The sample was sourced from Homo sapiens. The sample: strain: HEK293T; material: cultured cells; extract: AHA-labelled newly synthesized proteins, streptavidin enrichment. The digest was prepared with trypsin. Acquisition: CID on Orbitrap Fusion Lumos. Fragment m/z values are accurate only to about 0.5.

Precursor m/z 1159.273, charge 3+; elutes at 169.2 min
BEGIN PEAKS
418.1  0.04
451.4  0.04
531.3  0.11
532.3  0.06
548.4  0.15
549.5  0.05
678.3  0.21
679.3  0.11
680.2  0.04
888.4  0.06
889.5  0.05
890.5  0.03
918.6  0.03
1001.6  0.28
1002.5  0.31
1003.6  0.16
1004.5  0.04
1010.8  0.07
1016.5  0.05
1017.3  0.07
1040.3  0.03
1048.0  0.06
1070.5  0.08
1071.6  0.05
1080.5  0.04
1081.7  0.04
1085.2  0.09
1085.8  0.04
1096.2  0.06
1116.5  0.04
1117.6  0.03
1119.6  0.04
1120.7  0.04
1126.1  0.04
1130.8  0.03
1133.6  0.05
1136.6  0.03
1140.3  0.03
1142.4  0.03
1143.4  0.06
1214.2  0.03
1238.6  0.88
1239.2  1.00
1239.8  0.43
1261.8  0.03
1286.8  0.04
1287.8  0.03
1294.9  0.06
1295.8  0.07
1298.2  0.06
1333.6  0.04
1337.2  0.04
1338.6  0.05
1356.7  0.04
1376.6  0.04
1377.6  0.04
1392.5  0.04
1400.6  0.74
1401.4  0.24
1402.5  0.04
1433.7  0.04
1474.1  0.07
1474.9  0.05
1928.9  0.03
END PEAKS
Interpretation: [Acetyl]-MDELFPLIFPAEPAQASGPYVEIIEQPK[TMTpro]
Certainty: 0.90
Molecular formula: C156[13C]7H248N32[15N]2O47S | Calculated monoisotopic mass: 3474.7957 Da | Matched intensity: 30% | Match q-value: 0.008 | Precursor neutral mass: 3474.797 Da | Stretches of unproven order: M1-E3, P6-L7, F9-A11, E12-I23, I24-Q26
Peak identities: {"1238.6": "y20++", "1001.6": "b8+", "678.3": "b5+", "548.4": "y2+", "679.3": "b5+ isotope", "531.3": "b4+", "888.4": "b7+", "1294.9": "y21++", "549.5": "y2+ isotope", "451.4": "y1+", "418.1": "b3+", "1080.5": "y17++", "918.6": "y5+", "1214.2": "b22-H2O++"}